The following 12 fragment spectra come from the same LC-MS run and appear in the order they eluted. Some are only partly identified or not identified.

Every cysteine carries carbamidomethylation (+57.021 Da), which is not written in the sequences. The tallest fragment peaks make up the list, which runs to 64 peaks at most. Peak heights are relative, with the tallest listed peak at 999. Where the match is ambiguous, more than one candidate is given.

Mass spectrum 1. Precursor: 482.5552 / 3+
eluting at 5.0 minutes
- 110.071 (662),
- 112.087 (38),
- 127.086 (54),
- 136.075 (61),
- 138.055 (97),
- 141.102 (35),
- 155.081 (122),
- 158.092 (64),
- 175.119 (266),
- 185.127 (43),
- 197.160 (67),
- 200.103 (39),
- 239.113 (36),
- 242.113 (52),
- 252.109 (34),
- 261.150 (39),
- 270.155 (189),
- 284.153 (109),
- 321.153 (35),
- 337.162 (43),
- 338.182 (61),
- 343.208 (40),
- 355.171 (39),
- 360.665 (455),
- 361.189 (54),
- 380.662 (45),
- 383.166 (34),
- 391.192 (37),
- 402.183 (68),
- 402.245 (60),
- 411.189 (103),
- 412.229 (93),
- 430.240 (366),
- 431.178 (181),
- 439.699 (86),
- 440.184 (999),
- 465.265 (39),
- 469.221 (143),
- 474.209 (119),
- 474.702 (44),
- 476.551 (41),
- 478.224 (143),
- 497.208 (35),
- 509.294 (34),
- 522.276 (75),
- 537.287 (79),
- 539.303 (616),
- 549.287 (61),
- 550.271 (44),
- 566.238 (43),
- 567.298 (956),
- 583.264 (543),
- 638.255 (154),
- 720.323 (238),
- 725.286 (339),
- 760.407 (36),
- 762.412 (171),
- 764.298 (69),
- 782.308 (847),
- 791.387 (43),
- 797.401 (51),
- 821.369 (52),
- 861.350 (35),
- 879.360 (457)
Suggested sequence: RSVSHPGSCSSER, probability 0.99
Elemental formula: C55H92N22O22S; Explained intensity: 67%; Order not shown by the fragments: R1-V3, S11-E12
Identified fragments: imm(H) 110.07, imm(R-NH3) 112.09, internal-PG-CO 127.09, internal-PG 155.08, y1-NH3 158.09, y1 175.12, internal-PGS 242.11, b5++ 284.15, b3 343.21, b7++ 361.19, y3 391.19, a4 402.25, b4-H2O 412.23, b4 430.24, y8-H2O++ 431.18, y8++ 440.18, parent-H2O+++ 476.55, y4 478.22, a5 539.30, b5-H2O 549.29, b5-NH3 550.27, b5 567.30, y5 638.26, y6 725.29, y7-H2O 764.30, y7 782.31, y8-H2O 861.35, y8 879.36

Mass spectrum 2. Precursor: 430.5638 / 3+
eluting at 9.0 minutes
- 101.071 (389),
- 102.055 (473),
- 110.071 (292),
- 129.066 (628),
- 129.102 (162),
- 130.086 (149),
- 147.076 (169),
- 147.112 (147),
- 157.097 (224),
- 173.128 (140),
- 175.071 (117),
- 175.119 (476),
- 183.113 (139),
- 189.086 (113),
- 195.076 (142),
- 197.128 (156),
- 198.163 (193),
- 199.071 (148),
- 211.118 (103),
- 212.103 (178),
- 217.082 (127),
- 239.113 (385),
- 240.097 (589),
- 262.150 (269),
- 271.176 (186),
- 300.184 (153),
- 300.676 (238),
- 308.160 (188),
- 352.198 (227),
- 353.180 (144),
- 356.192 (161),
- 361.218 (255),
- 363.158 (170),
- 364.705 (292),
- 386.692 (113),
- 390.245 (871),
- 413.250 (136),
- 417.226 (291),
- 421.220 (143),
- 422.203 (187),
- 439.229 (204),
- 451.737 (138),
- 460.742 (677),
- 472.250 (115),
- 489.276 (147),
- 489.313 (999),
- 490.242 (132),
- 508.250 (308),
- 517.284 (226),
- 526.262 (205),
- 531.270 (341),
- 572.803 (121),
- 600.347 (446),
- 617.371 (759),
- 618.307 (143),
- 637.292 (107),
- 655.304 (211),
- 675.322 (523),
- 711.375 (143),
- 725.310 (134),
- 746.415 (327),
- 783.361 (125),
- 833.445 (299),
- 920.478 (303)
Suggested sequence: QQLSSEQVSRK, probability 0.99
Elemental formula: C52H92N18O20; Explained intensity: 61%; Order not shown by the fragments: S9-R10
Identified fragments: a1 101.07, imm(E) 102.06, y1-H2O 129.10, y1-NH3 130.09, internal-SS-CO 147.08, y1 147.11, internal-SS 175.07, internal-SE-CO 189.09, internal-SE-H2O 199.07, internal-SE 217.08, b2-H2O 239.11, b2-NH3 240.10, y5-H2O++ 300.18, y5-NH3++ 300.68, b3-H2O 352.20, b3-NH3 353.18, y6-H2O++ 364.71, y3 390.25, y7++ 417.23, b4-H2O 439.23, y8-H2O++ 451.74, y8++ 460.74, y4 489.31, y9++ 517.28, b5-H2O 526.26, y10-NH3++ 572.80, y5-NH3 600.35, y5 617.37, b6-H2O 655.30, y6 746.42, b7-H2O 783.36, y7 833.45, y8 920.48

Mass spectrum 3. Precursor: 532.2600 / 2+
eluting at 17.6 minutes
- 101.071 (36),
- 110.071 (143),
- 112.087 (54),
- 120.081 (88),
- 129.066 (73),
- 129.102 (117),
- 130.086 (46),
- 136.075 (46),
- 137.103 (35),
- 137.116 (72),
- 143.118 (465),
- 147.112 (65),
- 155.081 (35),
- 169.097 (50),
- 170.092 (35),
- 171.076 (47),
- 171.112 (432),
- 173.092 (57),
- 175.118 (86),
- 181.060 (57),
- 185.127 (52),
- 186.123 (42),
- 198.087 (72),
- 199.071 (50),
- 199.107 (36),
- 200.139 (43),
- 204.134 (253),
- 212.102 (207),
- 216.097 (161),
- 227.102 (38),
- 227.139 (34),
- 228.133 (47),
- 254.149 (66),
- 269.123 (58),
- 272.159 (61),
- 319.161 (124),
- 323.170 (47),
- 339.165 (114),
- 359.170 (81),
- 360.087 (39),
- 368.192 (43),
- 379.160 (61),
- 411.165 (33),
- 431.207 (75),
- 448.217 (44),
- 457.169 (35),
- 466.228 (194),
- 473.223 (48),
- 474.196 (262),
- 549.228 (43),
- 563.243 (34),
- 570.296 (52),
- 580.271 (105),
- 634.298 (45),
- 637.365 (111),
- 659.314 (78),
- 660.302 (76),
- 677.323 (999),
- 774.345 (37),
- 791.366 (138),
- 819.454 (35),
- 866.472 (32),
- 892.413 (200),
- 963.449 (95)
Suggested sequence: VATNPNFDGK picked at isotope +1, probability 0.90
Elemental formula: C46H71N13O16; Explained intensity: 74%; Order not shown by the fragments: none
Identified fragments: imm(F) 120.08, y1-H2O 129.10, y1-NH3 130.09, a2 143.12, y1 147.11, internal-AT-H2O 155.08, b2 171.11, internal-AT 173.09, y2-H2O 186.12, internal-TN-H2O 198.09, y2 204.13, internal-NP 212.10, internal-TN 216.10, b3-H2O 254.15, b3 272.16, y3 319.16, y6++ 339.17, internal-PNF 359.17, b4-H2O 368.19, y4-H2O 448.22, y4 466.23, y9-H2O++ 473.22, internal-PNFD 474.20, y5-NH3 563.24, y5 580.27, y6-H2O 659.31, y6-NH3 660.30, y6 677.32, y7-NH3 774.35, y7 791.37, y8 892.41, y9 963.45

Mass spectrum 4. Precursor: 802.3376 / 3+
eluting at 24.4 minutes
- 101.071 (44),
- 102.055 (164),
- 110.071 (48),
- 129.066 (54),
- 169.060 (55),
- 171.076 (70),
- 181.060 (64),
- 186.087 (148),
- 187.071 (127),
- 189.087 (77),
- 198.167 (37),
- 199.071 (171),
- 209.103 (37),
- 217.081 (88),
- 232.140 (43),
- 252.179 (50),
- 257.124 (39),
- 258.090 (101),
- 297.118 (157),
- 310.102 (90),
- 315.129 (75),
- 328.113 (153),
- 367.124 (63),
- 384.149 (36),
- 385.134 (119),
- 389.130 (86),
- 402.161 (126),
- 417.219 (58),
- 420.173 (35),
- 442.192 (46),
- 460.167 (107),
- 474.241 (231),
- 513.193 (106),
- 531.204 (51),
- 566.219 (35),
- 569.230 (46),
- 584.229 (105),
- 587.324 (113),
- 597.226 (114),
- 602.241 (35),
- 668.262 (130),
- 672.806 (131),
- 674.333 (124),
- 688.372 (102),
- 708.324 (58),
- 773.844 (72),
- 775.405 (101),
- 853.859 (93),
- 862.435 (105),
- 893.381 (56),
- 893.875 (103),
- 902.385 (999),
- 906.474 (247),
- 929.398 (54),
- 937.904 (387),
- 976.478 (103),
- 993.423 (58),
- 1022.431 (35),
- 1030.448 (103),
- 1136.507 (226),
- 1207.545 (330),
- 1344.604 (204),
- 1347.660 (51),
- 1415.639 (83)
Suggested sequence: ESEGQAPCMAHACNSSTLGGQGR, probability 0.99
Elemental formula: C92H149N33O37S3; Explained intensity: 85%; Order not shown by the fragments: E1-S2, G4-Q5, G20-Q21, G22-R23
Identified fragments: imm(Q) 101.07, a1 102.06, imm(H) 110.07, internal-EG-H2O 169.06, internal-GQ 186.09, internal-EG 187.07, a2 189.09, b2-H2O 199.07, internal-AH 209.10, b2 217.08, y2 232.14, internal-GQA 257.12, internal-PC 258.09, internal-EGQ-H2O 297.12, internal-EGQ 315.13, b3-H2O 328.11, b4-H2O 385.13, internal-PCM 389.13, internal-SEGQ 402.16, y4 417.22, internal-APCM 460.17, y5 474.24, b5-H2O 513.19, b5 531.20, b6-H2O 584.23, y6 587.32, internal-PCMAH 597.23, b6 602.24, internal-PCMAHA 668.26, y13++ 672.81, y7 688.37, y14++ 708.32, y15++ 773.84, y8 775.41, y16++ 853.86, y9 862.44, y17-H2O++ 893.38, y17-NH3++ 893.88, y17++ 902.39, y18-NH3++ 929.40, y18++ 937.90, y10 976.48, y19-NH3++ 993.42, y20++ 1030.45, y11 1136.51, y12 1207.55, y13 1344.60, y14 1415.64

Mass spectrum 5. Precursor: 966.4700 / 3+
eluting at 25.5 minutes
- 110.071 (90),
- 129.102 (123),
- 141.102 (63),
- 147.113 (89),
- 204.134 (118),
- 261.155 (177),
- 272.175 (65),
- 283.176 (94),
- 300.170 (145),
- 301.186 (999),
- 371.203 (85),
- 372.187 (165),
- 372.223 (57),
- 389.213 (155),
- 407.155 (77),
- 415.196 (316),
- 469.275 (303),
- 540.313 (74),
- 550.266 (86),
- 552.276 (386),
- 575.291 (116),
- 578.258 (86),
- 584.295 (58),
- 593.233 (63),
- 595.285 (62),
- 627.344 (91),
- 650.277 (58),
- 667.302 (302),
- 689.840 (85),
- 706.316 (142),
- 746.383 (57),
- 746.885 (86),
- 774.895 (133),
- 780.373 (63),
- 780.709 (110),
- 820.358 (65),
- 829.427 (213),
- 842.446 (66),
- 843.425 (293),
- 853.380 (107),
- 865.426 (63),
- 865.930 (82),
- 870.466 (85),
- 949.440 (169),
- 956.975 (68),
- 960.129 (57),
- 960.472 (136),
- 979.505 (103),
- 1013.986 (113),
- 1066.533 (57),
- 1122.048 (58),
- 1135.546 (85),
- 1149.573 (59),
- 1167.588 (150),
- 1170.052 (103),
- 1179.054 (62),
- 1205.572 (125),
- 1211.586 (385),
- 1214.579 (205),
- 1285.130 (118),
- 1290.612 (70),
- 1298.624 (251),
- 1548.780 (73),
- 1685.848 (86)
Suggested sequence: LRAQASGSAHSTPNLGHPEDSGVSAPAPGK picked at isotope +1, probability 0.90
Elemental formula: C121H194N40O43; Explained intensity: 59%; Order not shown by the fragments: L1-A9, P13-N14, P18-D20, S21-V23
Identified fragments: imm(H) 110.07, y1-H2O 129.10, y1 147.11, y2 204.13, y3-H2O 283.18, y3 301.19, y4 372.22, y5 469.28, y6 540.31, b12-H2O++ 575.29, b12++ 584.30, y7 627.34, b14++ 689.84, b15++ 746.38, b15++ 13C 746.89, b16++ 774.90, b9 842.45, b17++ 843.43, y18++ 865.43, y18++ 13C 865.93, y10 870.47, parent-NH3+++ 960.47, b10 979.51, b20++ 1013.99, b11 1066.53, b23++ 1135.55, b12-H2O 1149.57, b12 1167.59, b24-H2O++ 1170.05, b24++ 1179.05, b25-H2O++ 1205.57, y13 1211.59, b25++ 1214.58, b27++ 1298.62, b16 1548.78, b17 1685.85

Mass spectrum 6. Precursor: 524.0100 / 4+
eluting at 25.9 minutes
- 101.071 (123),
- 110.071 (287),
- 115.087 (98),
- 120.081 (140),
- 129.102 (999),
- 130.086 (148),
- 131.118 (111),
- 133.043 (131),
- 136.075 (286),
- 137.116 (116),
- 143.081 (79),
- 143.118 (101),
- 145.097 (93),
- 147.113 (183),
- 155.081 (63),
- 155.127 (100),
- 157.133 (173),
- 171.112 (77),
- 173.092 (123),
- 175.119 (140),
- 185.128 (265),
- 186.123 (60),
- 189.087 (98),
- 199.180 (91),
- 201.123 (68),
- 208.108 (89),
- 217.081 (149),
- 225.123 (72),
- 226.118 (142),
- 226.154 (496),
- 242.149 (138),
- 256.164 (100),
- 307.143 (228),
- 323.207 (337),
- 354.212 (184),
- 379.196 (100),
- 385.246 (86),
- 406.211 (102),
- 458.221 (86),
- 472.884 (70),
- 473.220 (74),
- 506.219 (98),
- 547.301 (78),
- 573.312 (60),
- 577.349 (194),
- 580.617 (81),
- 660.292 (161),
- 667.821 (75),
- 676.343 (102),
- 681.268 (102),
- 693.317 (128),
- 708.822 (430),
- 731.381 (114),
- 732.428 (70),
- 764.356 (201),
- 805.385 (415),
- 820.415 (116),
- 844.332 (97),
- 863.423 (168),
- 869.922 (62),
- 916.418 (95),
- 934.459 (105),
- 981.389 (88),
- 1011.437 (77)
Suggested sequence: PKQPPKPPQIHYCDVCK picked at isotope +1, probability 0.65; or PKQ[Deamidated]PPKPPQIHYCDVCK, probability 0.25
Identified fragments (best match): imm(Q) 101.07, imm(H) 110.07, y1-H2O 129.10, y1-NH3 130.09, imm(C(cam)) 133.04, imm(Y) 136.08, y1 147.11, b2 226.15, y2 307.14, internal-PPK 323.21, b3 354.21, y3 406.21, y11+++ 472.88, y11+++ 13C 473.22, internal-PPQIH 573.31, y10++ 660.29, y5 681.27, y11++ 708.82, y12-NH3++ 764.36, y6 844.33, y14++ 869.92, y7 981.39

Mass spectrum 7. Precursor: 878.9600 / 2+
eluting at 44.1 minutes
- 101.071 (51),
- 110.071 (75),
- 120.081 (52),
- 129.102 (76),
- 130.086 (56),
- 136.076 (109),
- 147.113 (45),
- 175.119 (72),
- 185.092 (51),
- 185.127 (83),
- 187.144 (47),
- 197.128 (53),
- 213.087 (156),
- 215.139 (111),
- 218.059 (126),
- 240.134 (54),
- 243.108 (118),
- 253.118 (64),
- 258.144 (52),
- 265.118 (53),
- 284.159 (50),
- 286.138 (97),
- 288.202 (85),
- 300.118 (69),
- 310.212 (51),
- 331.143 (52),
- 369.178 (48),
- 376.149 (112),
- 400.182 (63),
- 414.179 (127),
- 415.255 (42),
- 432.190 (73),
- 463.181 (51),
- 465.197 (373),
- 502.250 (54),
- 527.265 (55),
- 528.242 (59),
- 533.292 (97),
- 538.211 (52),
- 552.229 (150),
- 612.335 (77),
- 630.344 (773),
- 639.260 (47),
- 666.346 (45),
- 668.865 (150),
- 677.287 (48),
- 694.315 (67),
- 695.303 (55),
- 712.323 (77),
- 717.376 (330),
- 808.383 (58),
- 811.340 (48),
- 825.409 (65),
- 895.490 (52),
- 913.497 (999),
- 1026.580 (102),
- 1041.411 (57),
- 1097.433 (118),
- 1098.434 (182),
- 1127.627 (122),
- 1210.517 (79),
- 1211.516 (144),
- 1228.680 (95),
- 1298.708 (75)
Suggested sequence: DGLNQTTIPVSPPSTTK picked at isotope +1, probability 0.90
Elemental formula: C75H126N20O28; Explained intensity: 54%; Order not shown by the fragments: D1-L3, P9-V10, P13-T16
Identified fragments: imm(Q) 101.07, y1-H2O 129.10, y1-NH3 130.09, y1 147.11, internal-SP 185.09, internal-TI-CO 187.14, internal-PV 197.13, internal-TI 215.14, internal-NQ 243.11, a3 258.14, internal-PVS 284.16, b3 286.14, internal-IPV 310.21, internal-SPPS 369.18, b4 400.18, b5 528.24, y5 533.29, y6-H2O 612.34, y6 630.34, b7-H2O 712.32, y7 717.38, b8-H2O 825.41, y9-H2O 895.49, y9 913.50, y10 1026.58, y11 1127.63, y12 1228.68

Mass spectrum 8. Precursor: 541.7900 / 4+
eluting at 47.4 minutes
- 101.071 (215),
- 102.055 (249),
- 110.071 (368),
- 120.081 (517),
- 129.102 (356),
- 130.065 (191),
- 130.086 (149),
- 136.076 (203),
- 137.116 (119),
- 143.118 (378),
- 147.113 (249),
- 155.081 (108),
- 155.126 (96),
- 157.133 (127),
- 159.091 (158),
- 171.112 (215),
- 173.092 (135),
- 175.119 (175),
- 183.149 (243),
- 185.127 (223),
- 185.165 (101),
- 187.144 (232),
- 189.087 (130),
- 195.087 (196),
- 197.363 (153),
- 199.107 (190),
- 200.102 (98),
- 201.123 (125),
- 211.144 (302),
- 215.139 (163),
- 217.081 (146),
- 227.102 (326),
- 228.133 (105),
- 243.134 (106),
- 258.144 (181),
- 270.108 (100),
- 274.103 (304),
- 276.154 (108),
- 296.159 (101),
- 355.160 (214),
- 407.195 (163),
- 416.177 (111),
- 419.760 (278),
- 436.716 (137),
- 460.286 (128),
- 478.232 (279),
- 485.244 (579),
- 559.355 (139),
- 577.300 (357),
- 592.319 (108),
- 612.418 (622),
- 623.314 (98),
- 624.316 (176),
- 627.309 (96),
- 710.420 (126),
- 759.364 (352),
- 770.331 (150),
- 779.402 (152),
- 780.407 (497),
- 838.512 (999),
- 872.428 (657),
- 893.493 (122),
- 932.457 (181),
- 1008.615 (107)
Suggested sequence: ATENPEQVASEGLPEPVLRK, probability 0.90
Elemental formula: C93H154N26O33; Explained intensity: 31%; Order not shown by the fragments: A1-T2, E3-N4, P5-Q7, V8-E11, G12-L13, P14-E15, P16-R19
Identified fragments: imm(Q) 101.07, imm(E) 102.06, y1-H2O 129.10, y1-NH3 130.09, y1 147.11, b2-H2O 155.08, b2 173.09, internal-VAS 258.14, internal-SEG 274.10, internal-PEQ 355.16, b4 416.18, y7++ 419.76, y5 612.42, b7 770.33, y7 838.51, y9 1008.62

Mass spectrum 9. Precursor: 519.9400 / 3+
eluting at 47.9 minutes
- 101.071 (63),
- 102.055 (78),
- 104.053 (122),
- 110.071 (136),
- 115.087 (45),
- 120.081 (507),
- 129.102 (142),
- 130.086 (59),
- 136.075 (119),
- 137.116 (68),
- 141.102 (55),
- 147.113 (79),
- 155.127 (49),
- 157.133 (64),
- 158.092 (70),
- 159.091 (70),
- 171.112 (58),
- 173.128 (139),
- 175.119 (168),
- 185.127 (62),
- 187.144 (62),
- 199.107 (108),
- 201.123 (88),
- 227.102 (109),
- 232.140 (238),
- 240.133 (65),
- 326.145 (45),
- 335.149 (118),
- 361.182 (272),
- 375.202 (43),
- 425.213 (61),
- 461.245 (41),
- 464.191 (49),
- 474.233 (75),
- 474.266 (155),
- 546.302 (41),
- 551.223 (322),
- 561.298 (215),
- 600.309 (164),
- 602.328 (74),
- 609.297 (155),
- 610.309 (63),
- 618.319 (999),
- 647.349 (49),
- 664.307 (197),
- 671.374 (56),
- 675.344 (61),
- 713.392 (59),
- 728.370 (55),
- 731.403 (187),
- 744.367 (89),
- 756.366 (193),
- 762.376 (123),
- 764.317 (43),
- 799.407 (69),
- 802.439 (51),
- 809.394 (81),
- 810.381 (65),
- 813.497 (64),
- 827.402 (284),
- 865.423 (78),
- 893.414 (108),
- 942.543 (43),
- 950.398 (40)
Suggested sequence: [Gln->pyro-Glu]-QNKPTGFALGSIEGR, probability 0.99
Elemental formula: C68H108N20O22; Explained intensity: 61%; Order not shown by the fragments: Q1-G6
Identified fragments: imm(Q) 101.07, imm(E) 102.06, imm(F) 120.08, internal-AL-CO 157.13, y1-NH3 158.09, internal-LG 171.11, internal-SI-CO 173.13, y1 175.12, internal-AL 185.13, internal-PT 199.11, internal-SI 201.12, y2 232.14, y3 361.18, internal-PTGFA 474.23, y4 474.27, y5 561.30, y6-H2O 600.31, b6 609.30, y6 618.32, y7-H2O 713.39, a7 728.37, y7 731.40, b7 756.37, a8 799.41, y8 802.44, b8-H2O 809.39, b8-NH3 810.38, b8 827.40
Likely also present: ERLFESMLSECR, 3+, precursor 519.58. Ions: y2 335.15, y3 464.19, b4 546.30, y4 551.22, y5 664.31, b5 675.34, b6 762.38, b7 893.41

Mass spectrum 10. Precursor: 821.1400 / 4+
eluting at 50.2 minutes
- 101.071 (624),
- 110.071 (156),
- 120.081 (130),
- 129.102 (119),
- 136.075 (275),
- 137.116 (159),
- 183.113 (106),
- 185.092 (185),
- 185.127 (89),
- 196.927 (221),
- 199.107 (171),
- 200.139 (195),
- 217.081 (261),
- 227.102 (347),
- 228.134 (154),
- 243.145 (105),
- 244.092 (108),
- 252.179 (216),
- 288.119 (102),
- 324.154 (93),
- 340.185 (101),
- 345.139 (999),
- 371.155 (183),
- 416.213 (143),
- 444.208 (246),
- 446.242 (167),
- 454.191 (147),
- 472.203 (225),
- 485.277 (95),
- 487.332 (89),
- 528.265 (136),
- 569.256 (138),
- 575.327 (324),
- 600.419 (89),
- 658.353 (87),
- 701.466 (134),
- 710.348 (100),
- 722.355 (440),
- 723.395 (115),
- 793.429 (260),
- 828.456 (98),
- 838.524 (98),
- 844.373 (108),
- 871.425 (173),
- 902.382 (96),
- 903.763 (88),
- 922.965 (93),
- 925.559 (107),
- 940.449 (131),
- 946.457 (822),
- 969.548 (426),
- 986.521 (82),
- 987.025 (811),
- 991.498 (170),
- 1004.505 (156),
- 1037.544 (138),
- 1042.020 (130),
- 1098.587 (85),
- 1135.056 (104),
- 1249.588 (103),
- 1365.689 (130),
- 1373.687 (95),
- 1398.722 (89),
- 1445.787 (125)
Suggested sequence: TDQVPEIN[Deamidated]DWTHCVETSQSQSHTLAIRK, probability 0.70; or TDQVPEINDWTHCVETSQSQSHTLAIRK picked at isotope +1, probability 0.25
Identified fragments (best match): imm(Q) 101.07, imm(H) 110.07, y1-H2O 129.10, y3-NH3++ 200.14, b2 217.08, internal-PEI 340.19, b3 345.14, a4 416.21, b4 444.21, y4 487.33, y5 600.42, y6 701.47, y7 838.52, y22+++ 871.43, y16++ 922.97, y8 925.56, y17++ 991.50, y18++ 1042.02, y19++ 1135.06

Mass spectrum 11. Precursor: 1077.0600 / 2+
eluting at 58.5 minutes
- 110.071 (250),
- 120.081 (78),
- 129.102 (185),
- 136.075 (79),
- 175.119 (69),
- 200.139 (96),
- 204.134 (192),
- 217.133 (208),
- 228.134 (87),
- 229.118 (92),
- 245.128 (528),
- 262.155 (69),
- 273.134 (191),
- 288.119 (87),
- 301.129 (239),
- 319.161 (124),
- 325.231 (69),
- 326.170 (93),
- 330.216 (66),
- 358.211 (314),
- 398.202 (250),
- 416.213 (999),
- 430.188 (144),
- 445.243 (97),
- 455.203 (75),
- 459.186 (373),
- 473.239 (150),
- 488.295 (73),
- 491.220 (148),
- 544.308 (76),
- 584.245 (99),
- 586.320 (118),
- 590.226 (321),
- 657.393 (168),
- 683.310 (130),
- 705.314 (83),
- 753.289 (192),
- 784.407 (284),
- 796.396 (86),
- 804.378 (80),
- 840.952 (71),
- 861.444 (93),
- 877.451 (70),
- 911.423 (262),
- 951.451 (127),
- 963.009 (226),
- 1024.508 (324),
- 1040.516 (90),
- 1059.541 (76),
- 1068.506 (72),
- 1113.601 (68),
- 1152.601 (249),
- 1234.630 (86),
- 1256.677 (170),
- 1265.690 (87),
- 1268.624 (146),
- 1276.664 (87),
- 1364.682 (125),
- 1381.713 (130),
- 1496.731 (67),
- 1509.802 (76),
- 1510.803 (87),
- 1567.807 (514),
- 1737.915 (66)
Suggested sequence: VEPFLPGHYEVLDLKPN[Deamidated]GK, probability 0.90
Elemental formula: C101H153N23O29; Explained intensity: 62%; Order not shown by the fragments: V1-E2, P6-H8, E10-V11, G18-K19
Identified fragments: imm(H) 110.07, imm(F) 120.08, y1-H2O 129.10, imm(Y) 136.08, y2 204.13, internal-PF-CO 217.13, b2 229.12, internal-PF 245.13, internal-HY-CO 273.13, internal-HY 301.13, y3 319.16, b3 326.17, internal-PFL 358.21, y4-H2O 398.20, y4 416.21, a4 445.24, internal-PGHY 455.20, b4 473.24, y5 544.31, internal-PGHYE 584.25, b5 586.32, y6 657.39, internal-PGHYEV 683.31, y14++ 784.41, y15++ 840.95, b8 877.45, y17++ 963.01, b9 1040.52, b11 1268.62, y11 1276.66, b12 1381.71, b13 1496.73, y14 1567.81, b15 1737.92

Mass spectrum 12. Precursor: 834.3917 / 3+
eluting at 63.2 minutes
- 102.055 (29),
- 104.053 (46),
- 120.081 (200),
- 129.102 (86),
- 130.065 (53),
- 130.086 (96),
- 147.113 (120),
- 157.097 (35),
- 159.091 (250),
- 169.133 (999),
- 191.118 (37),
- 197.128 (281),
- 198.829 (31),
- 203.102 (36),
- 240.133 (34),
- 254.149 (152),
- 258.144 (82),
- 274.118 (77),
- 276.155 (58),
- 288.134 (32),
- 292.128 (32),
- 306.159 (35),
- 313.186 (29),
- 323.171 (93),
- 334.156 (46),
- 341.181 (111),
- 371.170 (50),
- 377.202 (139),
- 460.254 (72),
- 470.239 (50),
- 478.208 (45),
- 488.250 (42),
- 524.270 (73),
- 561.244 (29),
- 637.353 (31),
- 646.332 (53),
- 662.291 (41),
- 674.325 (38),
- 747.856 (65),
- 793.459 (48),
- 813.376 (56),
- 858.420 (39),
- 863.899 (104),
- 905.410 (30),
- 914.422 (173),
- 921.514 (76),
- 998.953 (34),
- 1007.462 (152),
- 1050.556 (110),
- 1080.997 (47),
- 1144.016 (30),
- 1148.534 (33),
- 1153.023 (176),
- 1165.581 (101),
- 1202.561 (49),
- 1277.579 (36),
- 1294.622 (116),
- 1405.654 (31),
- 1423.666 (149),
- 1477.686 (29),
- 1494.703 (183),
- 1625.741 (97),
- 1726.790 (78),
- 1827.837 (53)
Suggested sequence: PVGSFWTTMAEEDEQRLFTEK, probability 0.99
Elemental formula: C111H165N27O37S; Explained intensity: 94%; Order not shown by the fragments: none
Identified fragments: imm(E) 102.06, imm(M) 104.05, imm(F) 120.08, y1-H2O 129.10, y1-NH3 130.09, y1 147.11, internal-VG 157.10, imm(W) 159.09, a2 169.13, b2 197.13, internal-TT 203.10, b3 254.15, y2-H2O 258.14, internal-GSF-H2O 274.12, y2 276.16, internal-WT 288.13, internal-GSF 292.13, internal-FW-CO 306.16, a4 313.19, b4-H2O 323.17, internal-FW 334.16, b4 341.18, y3 377.20, a5 460.25, b5-H2O 470.24, internal-GSFW 478.21, b5 488.25, y4 524.27, y5 637.35, a6 646.33, b6 674.33, y12++ 747.86, y6 793.46, y13++ 813.38, b8-H2O 858.42, y14++ 863.90, y15-H2O++ 905.41, y15++ 914.42, y7 921.51, y16-NH3++ 998.95, b9 1007.46, y8 1050.56, y17++ 1081.00, y19-H2O++ 1144.02, y19++ 1153.02, y9 1165.58, y20++ 1202.56, y10 1294.62, y11-H2O 1405.65, y11 1423.67, y12-NH3 1477.69, y12 1494.70, y13 1625.74, y14 1726.79, y15 1827.84

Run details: The sample material stems from Homo sapiens. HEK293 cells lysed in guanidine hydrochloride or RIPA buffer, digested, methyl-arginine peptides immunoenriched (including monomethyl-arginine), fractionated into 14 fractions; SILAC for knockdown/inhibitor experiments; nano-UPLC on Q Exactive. Recorded for this sample: strain: HEK293; material: cells; extract: total proteome; method: SILAC labelling; fraction: 01. Digested with trypsin. The fragments were produced by HCD.